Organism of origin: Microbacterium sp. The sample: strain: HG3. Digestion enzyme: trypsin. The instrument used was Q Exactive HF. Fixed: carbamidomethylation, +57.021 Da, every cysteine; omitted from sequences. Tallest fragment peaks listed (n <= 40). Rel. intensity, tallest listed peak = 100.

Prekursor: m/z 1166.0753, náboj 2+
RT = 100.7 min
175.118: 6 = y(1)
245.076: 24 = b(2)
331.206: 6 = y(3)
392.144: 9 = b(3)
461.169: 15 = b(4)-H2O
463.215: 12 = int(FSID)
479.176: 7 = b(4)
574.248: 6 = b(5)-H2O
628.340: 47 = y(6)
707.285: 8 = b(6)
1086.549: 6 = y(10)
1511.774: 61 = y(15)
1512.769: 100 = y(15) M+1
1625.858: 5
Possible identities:
1. DEFSIDIPAGTVIETDPAEGVR (confidence 90%)
Elemental formula: C101H159N25O38; Mass error: +3.5 ppm; Backbone bonds with an ion: 9 of 21; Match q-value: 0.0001; Neutral mass: 2330.136 Da; Residues whose order the peaks leave open: D1-E2, I5-D6, P8-V12, I13-D16, P17-E19, G20-V21